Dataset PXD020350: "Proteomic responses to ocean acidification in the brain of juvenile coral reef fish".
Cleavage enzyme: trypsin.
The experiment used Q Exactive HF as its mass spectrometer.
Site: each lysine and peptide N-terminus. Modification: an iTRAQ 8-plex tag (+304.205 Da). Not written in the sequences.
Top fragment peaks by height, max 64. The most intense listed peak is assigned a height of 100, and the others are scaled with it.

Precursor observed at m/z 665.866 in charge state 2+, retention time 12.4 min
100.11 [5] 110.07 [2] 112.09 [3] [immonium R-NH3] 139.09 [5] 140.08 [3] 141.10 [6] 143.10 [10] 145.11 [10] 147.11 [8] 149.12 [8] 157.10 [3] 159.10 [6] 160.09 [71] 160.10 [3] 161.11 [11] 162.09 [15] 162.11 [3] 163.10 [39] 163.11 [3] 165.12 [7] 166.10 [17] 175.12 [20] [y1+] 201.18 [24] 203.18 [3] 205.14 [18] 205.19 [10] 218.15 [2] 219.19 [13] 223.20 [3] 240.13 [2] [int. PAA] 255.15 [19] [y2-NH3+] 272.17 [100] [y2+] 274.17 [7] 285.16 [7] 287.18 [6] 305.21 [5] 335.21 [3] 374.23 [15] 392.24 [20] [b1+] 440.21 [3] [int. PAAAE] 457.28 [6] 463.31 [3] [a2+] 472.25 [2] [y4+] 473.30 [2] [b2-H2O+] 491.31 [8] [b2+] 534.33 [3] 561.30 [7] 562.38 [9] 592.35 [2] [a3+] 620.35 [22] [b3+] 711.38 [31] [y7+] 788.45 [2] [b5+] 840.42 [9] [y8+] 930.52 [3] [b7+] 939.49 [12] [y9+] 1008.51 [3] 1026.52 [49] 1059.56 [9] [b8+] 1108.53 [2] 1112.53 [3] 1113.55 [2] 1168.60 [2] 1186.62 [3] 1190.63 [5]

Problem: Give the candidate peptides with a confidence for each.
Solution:
* SVEPAAAEPR: 0.99

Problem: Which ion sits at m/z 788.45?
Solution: Identity of m/z 788.45: b5+ - the first 5 residues (SVEPA), charge 1+.

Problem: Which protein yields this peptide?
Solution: Talin 2b (A0A3Q1EKJ5), residues 630 to 639 (shared; other genes: 1).

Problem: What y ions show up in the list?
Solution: y1, y2, y4, y7, y8 and y9.

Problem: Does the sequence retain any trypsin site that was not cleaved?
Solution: No.